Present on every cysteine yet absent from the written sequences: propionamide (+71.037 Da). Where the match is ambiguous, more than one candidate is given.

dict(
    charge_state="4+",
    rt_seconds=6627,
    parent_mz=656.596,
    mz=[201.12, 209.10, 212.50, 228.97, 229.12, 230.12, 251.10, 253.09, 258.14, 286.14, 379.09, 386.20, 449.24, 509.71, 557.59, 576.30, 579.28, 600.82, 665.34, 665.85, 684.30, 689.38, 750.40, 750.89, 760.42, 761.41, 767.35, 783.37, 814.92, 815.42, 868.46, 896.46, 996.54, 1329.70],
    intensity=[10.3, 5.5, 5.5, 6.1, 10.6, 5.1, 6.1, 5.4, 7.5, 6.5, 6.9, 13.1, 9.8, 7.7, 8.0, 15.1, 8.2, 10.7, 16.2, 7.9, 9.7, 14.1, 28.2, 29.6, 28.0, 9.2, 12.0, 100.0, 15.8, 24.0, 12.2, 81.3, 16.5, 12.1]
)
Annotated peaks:
- internal TV, 201.12
- internal HA, 209.10
- internal VE, 229.12
- internal HD, 253.09
- y2-NH3+, 258.14
- internal VEG, 286.14
- y3-H2O+, 386.20
- y8++, 449.24
- y5+, 576.30
- b5+, 579.28
- y12++, 665.34
- y6+, 689.38
- y14++, 750.40
- y14++ iso1, 750.89
- y7+, 760.42
- b7+, 783.37
- y15++, 814.92
- y15++ iso1, 815.42
- a8+, 868.46
- b8+, 896.46
- y9+, 996.54
- y12+, 1329.70
ID: VIHDNFGIVEGLMTTVHAITAT[Formyl]QK 20%; or VIHDNFGIVEGLMTTVHAIT[Formyl]ATQK 15%
The fragments leave the site open.
Measured neutral mass: 2622.355 Da

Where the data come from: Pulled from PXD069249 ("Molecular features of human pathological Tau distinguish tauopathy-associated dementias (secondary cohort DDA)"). The origin of the sample is Homo sapiens. The sample: material: brain tissue, Brodmann area 39; extract: sarkosyl-insoluble fraction; clinical group: progressive supranuclear palsy. Digestion enzyme: trypsin. The instrument in this experiment was Q Exactive HF; ions were fragmented by HCD.